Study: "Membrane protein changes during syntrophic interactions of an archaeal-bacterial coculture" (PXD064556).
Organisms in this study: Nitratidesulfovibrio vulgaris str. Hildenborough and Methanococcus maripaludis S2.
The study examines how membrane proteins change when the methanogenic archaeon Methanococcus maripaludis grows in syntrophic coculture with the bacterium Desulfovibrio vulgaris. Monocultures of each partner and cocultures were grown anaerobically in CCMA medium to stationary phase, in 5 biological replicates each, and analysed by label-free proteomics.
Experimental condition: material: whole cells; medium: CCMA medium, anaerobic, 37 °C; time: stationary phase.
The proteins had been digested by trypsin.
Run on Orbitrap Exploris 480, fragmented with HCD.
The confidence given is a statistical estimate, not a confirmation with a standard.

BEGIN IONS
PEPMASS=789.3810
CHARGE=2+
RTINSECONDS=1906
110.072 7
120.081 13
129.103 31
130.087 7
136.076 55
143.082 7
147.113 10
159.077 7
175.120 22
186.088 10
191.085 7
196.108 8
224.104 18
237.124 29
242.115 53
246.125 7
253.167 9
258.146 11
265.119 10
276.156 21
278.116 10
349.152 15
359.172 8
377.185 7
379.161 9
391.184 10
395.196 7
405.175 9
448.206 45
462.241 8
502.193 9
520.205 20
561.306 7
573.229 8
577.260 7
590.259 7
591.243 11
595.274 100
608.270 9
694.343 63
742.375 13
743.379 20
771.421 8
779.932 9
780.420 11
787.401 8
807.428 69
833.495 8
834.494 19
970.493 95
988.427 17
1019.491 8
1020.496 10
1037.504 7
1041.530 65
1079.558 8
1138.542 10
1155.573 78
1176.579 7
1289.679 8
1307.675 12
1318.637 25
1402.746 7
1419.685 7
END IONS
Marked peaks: 147.113 [y1 +K], 276.156 [y2 +E], 391.184 [y3 +D], 448.206 [y4 +G], 595.274 [y5 +F], 694.343 [y6 +V], 807.428 [y7 +L], 970.493 [y8 +Y], 1041.530 [y9 +A], 1155.573 [y10 +N], 1318.637 [y11 +Y], 1419.685 [y12 +T], 159.077 [b2 +GT], 608.270 [b6], 129.103 [y1-H2O], 130.087 [y1-NH3], 258.146 [y2-H2O], 577.260 [y5-H2O], 1138.542 [y10-NH3], 242.115 [b3-H2O], 405.175 [b4-H2O], 520.205 [b5-NH3], 590.259 [b6-H2O], 591.243 [b6-NH3], 186.088 [NA internal], 237.124 [TY-CO internal], 265.119 [TY internal], 278.116 [YN internal], 349.152 [YNA internal], 379.161 [TYN internal], 120.081 [imm F], 136.076 [imm Y]
Peptide matches: {"GTTYNAYLVFGDEK": 0.99}
Modified residues: none
Chemical formula: C72H104N16O24
Precursor neutral mass: 1576.747 Da